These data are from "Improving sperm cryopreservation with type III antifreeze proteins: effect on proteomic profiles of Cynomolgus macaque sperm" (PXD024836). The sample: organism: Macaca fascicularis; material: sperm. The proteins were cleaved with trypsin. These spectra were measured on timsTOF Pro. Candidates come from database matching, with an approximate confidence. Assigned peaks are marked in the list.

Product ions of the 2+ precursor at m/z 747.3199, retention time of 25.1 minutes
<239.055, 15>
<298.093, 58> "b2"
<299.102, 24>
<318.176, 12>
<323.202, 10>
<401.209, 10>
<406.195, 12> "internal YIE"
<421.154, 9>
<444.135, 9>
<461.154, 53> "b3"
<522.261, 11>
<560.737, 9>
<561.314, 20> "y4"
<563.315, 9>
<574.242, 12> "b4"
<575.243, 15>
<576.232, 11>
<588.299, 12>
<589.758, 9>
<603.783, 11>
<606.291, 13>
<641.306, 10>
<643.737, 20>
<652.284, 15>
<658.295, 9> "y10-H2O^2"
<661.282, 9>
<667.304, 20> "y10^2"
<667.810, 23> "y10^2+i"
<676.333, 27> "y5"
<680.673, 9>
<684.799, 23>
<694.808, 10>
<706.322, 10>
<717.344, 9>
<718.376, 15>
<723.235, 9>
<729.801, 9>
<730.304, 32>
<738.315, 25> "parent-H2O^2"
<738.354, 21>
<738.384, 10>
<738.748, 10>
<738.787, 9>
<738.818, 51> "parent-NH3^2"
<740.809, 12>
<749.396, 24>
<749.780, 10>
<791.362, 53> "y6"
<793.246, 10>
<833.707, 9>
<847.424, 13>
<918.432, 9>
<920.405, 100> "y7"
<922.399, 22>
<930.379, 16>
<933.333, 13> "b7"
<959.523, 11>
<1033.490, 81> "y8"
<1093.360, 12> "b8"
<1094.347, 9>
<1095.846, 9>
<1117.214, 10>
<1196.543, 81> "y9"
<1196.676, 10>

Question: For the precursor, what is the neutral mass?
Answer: 1492.625 Da, obtained as 2 × (m/z − 1.00728).

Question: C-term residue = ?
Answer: Arginine [R].

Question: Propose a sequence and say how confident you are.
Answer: C(cam)HYIEDDC(cam)LLR, very strong

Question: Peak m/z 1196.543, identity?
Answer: m/z 1196.543 is due to y9, that is, the last 9 residues (YIEDDCLLR), charge 1+.

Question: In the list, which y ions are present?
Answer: y4, y5, y6, y7, y8, y9 and y10.

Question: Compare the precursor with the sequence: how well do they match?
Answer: Theoretical m/z = 747.3292, thus error = -12.5 ppm.